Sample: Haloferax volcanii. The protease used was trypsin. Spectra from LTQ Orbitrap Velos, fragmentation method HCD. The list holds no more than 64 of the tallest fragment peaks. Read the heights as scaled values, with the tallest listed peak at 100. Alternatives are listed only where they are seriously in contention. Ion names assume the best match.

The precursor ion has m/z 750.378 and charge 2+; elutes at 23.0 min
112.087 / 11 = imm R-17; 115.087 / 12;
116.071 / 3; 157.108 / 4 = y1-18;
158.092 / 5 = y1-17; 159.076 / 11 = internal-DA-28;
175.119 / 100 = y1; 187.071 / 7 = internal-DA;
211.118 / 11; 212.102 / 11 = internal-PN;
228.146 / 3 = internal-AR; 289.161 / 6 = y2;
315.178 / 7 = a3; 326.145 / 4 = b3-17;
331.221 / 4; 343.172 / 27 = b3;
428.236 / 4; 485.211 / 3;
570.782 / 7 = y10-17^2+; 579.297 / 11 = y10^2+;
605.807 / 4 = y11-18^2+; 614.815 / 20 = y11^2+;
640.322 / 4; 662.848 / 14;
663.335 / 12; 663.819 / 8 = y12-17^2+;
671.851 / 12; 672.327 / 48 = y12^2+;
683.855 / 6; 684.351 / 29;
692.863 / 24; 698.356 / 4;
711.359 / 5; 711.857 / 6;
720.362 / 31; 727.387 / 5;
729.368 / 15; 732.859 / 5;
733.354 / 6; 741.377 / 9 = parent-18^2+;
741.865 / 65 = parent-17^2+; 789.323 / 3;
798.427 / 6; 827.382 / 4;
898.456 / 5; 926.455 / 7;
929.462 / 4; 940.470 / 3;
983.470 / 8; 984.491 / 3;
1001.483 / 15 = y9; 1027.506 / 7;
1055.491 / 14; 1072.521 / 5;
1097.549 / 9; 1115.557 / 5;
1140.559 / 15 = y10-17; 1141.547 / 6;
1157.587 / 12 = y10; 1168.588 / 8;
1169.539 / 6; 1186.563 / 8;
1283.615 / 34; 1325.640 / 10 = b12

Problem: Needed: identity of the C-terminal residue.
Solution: The residue is arginine (R).

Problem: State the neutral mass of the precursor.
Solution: 1498.741 Da, calculated as (m/z − 1.00728) × 2.

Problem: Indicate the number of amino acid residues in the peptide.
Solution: It contains 13 residues.

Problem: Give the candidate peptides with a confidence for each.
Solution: RDARPNMAAVENR [99%]

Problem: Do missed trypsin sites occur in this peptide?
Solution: 1 found, after R1.

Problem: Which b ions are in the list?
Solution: b3 and b12.

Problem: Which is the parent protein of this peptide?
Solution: NUDIX domain-containing protein (JK351_12485, A0A8T5C3S2), residues 176 to 188.

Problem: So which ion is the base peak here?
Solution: That peak, m/z 175.119, is y1: the last residue (R), charge 1+.